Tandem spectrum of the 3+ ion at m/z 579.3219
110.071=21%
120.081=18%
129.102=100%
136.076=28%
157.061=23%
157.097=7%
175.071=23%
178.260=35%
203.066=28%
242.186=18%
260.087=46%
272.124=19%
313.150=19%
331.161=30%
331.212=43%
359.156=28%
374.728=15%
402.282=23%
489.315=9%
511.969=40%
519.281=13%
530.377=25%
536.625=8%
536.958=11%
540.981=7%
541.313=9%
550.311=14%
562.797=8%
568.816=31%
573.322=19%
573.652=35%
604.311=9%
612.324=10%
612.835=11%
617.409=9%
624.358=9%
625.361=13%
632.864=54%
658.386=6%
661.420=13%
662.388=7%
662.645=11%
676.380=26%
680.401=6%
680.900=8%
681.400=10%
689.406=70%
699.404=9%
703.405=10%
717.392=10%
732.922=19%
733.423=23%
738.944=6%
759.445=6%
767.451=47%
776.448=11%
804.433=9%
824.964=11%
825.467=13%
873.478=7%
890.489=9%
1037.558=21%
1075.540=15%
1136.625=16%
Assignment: SDGVIKVFNDMKVRK
Conf.: almost certain, 99%
Modifications: none; Elemental formula: C76H130N22O22S; Calculated mass: 1734.9451 Da; Backbone bonds with an ion: 12 of 14; From protein: Cofilin-1 (CFL1, P23528); Observed mass: 1734.944 Da; Order taken from the database: V13-K15
Fragment matches: 120.081: imm(F), 129.102: y1-H2O, 157.097: internal GV, 175.071: a2, 203.066: b2, 242.186: internal IK, 260.087: b3, 272.124: internal DGV, 331.161: a4, 331.212: y5^2+, 359.156: b4, 402.282: y3, 511.969: y13^3+, 519.281: y8^2+, 530.377: y4, 550.311: y14^3+, 568.816: y9^2+, 573.322: precursor-H2O^3+, 573.652: precursor-NH3^3+, 632.864: y10^2+, 661.420: y5, 680.401: y11-H2O^2+, 680.900: y11-H2O^2+ 13C, 681.400: b7-H2O, 689.406: y11^2+, 699.404: b7, 738.944: y12^2+, 767.451: y13^2+, 776.448: y6, 824.964: y14^2+, 825.467: y14^2+ 13C, 890.489: y7, 1037.558: y8, 1075.540: b10, 1136.625: y9

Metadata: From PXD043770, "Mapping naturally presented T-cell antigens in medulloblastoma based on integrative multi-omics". The sample was prepared from Homo sapiens. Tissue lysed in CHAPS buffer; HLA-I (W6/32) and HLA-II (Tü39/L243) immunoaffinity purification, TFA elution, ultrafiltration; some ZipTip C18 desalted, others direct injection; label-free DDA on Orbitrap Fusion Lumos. Conditions of this sample: material: brain tumor tissue; clinical group: medulloblastoma; extract: HLA class II immunoprecipitation (Tü39 and L243). No protease was used to prepare these peptides. Recorded with HCD fragmentation (instrument: Orbitrap Fusion Lumos).